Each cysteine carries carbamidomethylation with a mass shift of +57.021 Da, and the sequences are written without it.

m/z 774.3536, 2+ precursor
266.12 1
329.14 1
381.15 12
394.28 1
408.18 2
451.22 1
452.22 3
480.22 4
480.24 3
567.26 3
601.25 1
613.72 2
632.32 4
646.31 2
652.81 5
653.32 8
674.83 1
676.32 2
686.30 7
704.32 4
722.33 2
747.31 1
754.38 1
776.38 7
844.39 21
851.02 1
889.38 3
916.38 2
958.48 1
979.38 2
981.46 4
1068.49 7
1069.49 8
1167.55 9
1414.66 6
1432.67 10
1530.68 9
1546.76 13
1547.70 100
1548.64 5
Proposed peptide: DQHVSHPDFYFR
Conf.: near certain, 99%
Other candidates: none found
Modified residues: none
Formula: C71H94N20O20
Monoisotopic mass: 1546.6953 Da
Precursor mass error: -1.7 ppm
Backbone bonds with an ion: 7 of 11
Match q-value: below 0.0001
Peak annotations:
381.15 b3
452.22 a4
480.22 b4
567.26 b5
632.32 y4
652.81 y10++
676.32 a6
686.30 b6-H2O
704.32 b6
844.39 y6
916.38 b8
981.46 y7
1068.49 y8
1069.49 y8 isotope
1167.55 y9
1414.66 y11-H2O
1432.67 y11
1547.70 precursor

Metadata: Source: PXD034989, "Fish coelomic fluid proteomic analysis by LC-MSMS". Digestion enzyme: trypsin. The spectra were recorded on timsTOF Pro.